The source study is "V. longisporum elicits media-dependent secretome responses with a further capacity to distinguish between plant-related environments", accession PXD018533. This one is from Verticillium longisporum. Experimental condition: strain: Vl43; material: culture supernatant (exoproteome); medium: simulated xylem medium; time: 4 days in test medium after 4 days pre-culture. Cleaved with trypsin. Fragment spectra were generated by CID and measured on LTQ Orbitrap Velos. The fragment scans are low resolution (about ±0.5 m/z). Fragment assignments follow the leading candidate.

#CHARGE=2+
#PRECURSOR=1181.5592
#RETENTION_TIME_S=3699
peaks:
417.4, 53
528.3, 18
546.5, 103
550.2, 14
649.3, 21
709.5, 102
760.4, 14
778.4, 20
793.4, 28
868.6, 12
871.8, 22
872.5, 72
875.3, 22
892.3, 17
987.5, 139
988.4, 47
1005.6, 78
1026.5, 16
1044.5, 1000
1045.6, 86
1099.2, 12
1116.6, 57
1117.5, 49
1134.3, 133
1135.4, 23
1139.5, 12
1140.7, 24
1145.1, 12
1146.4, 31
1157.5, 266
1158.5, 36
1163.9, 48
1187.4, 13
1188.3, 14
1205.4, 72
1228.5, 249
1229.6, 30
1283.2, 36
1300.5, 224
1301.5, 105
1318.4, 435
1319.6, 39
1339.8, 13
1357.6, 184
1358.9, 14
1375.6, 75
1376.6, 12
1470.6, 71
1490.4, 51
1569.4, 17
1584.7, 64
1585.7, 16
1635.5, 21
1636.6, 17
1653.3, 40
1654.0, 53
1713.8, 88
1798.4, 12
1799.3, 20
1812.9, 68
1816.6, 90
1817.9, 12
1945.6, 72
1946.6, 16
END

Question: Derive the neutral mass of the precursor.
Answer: 2361.104 Da, found by subtracting 1.00728 from the m/z and multiplying the difference by 2.

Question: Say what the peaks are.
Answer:
417.4,y3
546.5,y4
709.5,y5
872.5,y6
1044.5,y8
1157.5,y9
1228.5,y10
1357.6,y11
1470.6,y12
1584.7,y13
1713.8,y14
1812.9,y15
649.3,b6
1005.6,b9
1134.3,b10
1205.4,b11
1318.4,b12
1375.6,b13
1816.6,b16
1945.6,b17
875.3,b8-NH3
1116.6,b10-H2O
1300.5,b12-H2O
987.5,y7 or b9-H2O
1045.6,y8 13C
1135.4,b10 13C
1158.5,y9 13C
1229.6,y10 13C
1301.5,b12-H2O 13C
1319.6,b12 13C
1376.6,b13 13C
1585.7,y13 13C
1946.6,b17 13C

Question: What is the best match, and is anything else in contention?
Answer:
1. TADYVVENLEALGDYYEIER: high

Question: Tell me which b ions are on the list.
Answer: b6, b9, b10, b11, b12, b13, b16 and b17.

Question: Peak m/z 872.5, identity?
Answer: m/z 872.5: y6, the last 6 residues (YYEIER), charge 1+.